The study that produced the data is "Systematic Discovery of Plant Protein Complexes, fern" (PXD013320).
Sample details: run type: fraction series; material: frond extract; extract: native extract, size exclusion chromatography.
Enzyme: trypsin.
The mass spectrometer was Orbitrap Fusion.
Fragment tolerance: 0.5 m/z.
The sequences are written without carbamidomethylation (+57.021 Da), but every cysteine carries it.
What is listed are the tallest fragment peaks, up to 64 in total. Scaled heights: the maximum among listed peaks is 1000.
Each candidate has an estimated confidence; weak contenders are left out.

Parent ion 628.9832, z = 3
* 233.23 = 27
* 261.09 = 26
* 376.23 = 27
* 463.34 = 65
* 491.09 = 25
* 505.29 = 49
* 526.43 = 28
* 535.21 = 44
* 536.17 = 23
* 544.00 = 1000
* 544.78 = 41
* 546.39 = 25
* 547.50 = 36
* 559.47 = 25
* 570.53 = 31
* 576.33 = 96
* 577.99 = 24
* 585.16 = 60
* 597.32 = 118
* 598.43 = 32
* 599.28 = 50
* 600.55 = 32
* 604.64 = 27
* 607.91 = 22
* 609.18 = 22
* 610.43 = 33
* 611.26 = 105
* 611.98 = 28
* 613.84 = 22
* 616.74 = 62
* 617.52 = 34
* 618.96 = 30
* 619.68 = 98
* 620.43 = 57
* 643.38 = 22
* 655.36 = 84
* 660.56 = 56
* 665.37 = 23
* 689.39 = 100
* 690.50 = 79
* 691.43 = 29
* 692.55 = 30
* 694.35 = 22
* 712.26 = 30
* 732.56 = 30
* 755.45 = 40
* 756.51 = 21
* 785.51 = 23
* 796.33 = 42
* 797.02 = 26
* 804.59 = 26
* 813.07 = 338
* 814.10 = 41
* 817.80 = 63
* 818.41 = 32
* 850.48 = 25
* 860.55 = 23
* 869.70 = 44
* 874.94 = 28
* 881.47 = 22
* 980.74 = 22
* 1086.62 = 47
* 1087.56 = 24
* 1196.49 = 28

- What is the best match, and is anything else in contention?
  FLDEHPGGDEVLLSATGK
Assignment confidence: 0.99

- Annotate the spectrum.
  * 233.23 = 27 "a2"
* 261.09 = 26 "b2"
* 376.23 = 27 "?"
* 463.34 = 65 "y5"
* 491.09 = 25 "?"
* 505.29 = 49 "b4"
* 526.43 = 28 "?"
* 535.21 = 44 "?"
* 536.17 = 23 "?"
* 544.00 = 1000 "?"
* 544.78 = 41 "?"
* 546.39 = 25 "?"
* 547.50 = 36 "?"
* 559.47 = 25 "?"
* 570.53 = 31 "?"
* 576.33 = 96 "y6"
* 577.99 = 24 "?"
* 585.16 = 60 "?"
* 597.32 = 118 "?"
* 598.43 = 32 "?"
* 599.28 = 50 "?"
* 600.55 = 32 "?"
* 604.64 = 27 "?"
* 607.91 = 22 "?"
* 609.18 = 22 "?"
* 610.43 = 33 "?"
* 611.26 = 105 "?"
* 611.98 = 28 "?"
* 613.84 = 22 "?"
* 616.74 = 62 "?"
* 617.52 = 34 "?"
* 618.96 = 30 "?"
* 619.68 = 98 "?"
* 620.43 = 57 "?"
* 643.38 = 22 "?"
* 655.36 = 84 "b12^2"
* 660.56 = 56 "?"
* 665.37 = 23 "?"
* 689.39 = 100 "y7"
* 690.50 = 79 "?"
* 691.43 = 29 "?"
* 692.55 = 30 "?"
* 694.35 = 22 "?"
* 712.26 = 30 "?"
* 732.56 = 30 "?"
* 755.45 = 40 "?"
* 756.51 = 21 "?"
* 785.51 = 23 "?"
* 796.33 = 42 "b7"
* 797.02 = 26 "?"
* 804.59 = 26 "?"
* 813.07 = 338 "y16^2"
* 814.10 = 41 "?"
* 817.80 = 63 "?"
* 818.41 = 32 "?"
* 850.48 = 25 "?"
* 860.55 = 23 "?"
* 869.70 = 44 "?"
* 874.94 = 28 "?"
* 881.47 = 22 "?"
* 980.74 = 22 "?"
* 1086.62 = 47 "?"
* 1087.56 = 24 "?"
* 1196.49 = 28 "b11"

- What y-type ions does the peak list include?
  y5, y6, y7 and y16.

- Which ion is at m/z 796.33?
  m/z 796.33 is due to b7, that is, the first 7 residues (FLDEHPG), charge 1+.

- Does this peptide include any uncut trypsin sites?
  None present.